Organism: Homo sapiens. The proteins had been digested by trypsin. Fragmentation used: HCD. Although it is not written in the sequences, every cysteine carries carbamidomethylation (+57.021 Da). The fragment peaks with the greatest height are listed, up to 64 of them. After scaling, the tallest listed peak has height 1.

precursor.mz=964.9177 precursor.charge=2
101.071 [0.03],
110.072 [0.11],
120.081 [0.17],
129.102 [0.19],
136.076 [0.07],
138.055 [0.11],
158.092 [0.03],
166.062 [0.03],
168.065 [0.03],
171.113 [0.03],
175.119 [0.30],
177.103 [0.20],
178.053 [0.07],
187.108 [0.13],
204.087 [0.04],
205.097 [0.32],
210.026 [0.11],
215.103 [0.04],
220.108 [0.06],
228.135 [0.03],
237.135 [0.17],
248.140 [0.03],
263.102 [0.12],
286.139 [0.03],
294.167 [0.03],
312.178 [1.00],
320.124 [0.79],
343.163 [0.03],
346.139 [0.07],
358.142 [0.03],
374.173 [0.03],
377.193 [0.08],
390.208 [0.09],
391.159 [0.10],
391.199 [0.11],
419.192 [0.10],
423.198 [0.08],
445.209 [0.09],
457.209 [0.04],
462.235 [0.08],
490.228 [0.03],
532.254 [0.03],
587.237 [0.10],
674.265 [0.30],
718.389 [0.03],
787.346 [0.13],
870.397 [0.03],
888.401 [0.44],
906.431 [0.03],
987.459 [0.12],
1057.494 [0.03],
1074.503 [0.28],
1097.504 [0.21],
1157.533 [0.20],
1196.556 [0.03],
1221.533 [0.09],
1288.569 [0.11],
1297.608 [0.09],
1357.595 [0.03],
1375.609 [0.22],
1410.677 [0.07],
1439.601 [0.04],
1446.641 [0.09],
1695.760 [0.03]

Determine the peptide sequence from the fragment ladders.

Precursor: m/z 964.9177; charge: 2+; neutral mass: 1927.821 Da.

The y-ion series, read from the C-terminus, with a start of 19.018 (water plus a proton):
y1 175.119: +156.101 = R
y2 312.178: +137.059 = H
y4 587.237: +275.059 = possibly C(+57.02) + D
y5 674.265: +87.028 = S
y6 787.346: +113.081 = L/I
y7 888.401: +101.055 = T
y8 987.459: +99.058 = V
y9 1074.503: +87.044 = S
y10 1221.533: +147.030 = M(+15.99)
y12 1439.601: +218.068 = possibly A + M(+15.99), or M + S
Beyond the last y ion, up to the whole peptide (MH+): 489.23 = residues not identified by this step

b ions, from the N-terminus, starting at a proton (1.007):
b2 205.097: +204.090 = possibly F + G
b3 320.124: +115.027 = D
b4 419.192: +99.068 = V
b5 490.228: +71.036 = A

These singly charged ions give only part of the sequence: [204.090]DVA[218.068]M(ox)SVTLS[275.059]HR. L is written for L/I.

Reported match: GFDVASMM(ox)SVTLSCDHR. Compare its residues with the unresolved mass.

The gap of 204.090 is GF, calculated 204.090.
The gap of 218.068 is SM, calculated 218.073.
The gap of 275.059 is C(cam)D, calculated 275.058.
Its calculated mass is 1927.823 Da, and the precursor gives 1927.821.

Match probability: 0.95
Assignments: 110.072 = Imm-H, 120.081 = Imm-F, 158.092 = y1-NH3, 171.113 = int VA, 175.119 = y1, 177.103 = a2, 187.108 = int SV, 205.097 = b2, 215.103 = int DV, 263.102 = int FD, 286.139 = int DVA, 294.167 = y2-H2O, 312.178 = y2, 320.124 = b3, 391.199 = a4, 419.192 = b4, 462.235 = a5, 490.228 = b5, 587.237 = y4, 674.265 = y5, 787.346 = y6, 870.397 = y7-H2O, 888.401 = y7, 987.459 = y8, 1074.503 = y9, 1157.533 = y10-CH4SO, 1221.533 = y10, 1288.569 = y11-CH4SO, 1375.609 = y12-CH4SO, 1439.601 = y12, 1446.641 = y13-CH4SO